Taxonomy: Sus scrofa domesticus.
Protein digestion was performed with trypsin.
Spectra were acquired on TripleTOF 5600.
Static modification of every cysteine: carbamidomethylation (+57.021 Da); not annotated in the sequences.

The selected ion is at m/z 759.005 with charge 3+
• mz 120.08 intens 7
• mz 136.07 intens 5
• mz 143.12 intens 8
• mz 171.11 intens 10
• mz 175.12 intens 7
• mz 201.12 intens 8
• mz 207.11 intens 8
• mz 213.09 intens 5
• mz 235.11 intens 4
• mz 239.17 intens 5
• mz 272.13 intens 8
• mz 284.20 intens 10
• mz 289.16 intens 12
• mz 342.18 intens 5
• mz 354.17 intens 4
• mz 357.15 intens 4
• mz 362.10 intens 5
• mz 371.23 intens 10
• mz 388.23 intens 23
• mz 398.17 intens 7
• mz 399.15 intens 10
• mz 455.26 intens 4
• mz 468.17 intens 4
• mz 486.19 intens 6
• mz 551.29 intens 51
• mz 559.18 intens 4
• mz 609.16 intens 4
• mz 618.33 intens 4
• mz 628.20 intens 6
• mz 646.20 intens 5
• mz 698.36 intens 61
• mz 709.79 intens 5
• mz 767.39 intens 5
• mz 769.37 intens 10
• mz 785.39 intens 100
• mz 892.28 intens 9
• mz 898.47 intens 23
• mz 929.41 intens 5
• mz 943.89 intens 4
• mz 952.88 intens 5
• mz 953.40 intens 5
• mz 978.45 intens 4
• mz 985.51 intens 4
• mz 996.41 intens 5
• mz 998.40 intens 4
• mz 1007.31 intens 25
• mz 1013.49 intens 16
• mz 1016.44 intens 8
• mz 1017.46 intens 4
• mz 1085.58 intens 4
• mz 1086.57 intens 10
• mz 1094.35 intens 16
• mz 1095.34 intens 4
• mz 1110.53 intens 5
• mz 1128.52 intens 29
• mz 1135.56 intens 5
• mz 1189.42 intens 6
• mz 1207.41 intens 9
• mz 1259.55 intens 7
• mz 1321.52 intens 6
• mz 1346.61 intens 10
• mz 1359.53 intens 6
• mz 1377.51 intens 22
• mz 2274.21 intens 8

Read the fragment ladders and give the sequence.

The precursor at m/z 759.005, charge 3+, has a neutral mass of 2273.993 Da.

y series | from C-terminus | start H2O + H+ (19.018):
y1 175.12: +156.10 = R
y2 289.16: +114.04 = N
y3 388.23: +99.07 = V
y4 551.29: +163.06 = Y
y5 698.36: +147.07 = F
y6 785.39: +87.03 = S
y7 898.47: +113.08 = L/I
y8 1013.49: +115.02 = D
y9 1128.52: +115.03 = D
y10 1259.55: +131.03 = M
Interval from the last y ion to the full peptide (MH+): 1015.45 = an unread stretch

Reading the b ions from the N-terminus, with a proton (1.007) as the start:
b2 171.11: +170.10 = tentatively A + V, or G + L/I, order unknown
b3 284.20: +113.09 = L/I
b4 371.23: +87.03 = S
b 769.37: +398.14 = an unread stretch
b 929.41: +160.04 = C(+57.02)
b 1016.44: +87.03 = S

Sequence with mass gaps: <gap 170.10>LS<gap 398.14>CSMDDLSFYVNR. Read L as L or I.

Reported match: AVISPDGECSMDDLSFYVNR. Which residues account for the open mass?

Gap 170.10 -> AV (170.106)
Gap 398.14 -> PDGE (398.144)
Total: 2273.993 Da calculated, 2273.993 Da from the precursor.

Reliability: 99%
What each peak is:
120.08 Imm-F
136.07 Imm-Y
143.12 a2
171.11 b2
175.12 y1
201.12 int IS
207.11 int SF-CO
213.09 int PD
235.11 int SF
272.13 y2-NH3
284.20 b3
289.16 y2
371.23 b4
388.23 y3
398.17 int SFY
399.15 int PDGE
551.29 y4
559.18 int PDGEC
698.36 y5
767.39 y6-H2O
769.37 b8
785.39 y6
898.47 y7
929.41 b9
943.89 y16-H2O^2
952.88 y16^2
996.41 y17^2
1013.49 y8
1016.44 b10
1110.53 y9-H2O
1128.52 y9
1259.55 y10
1346.61 y11
1359.53 b13-H2O
1377.51 b13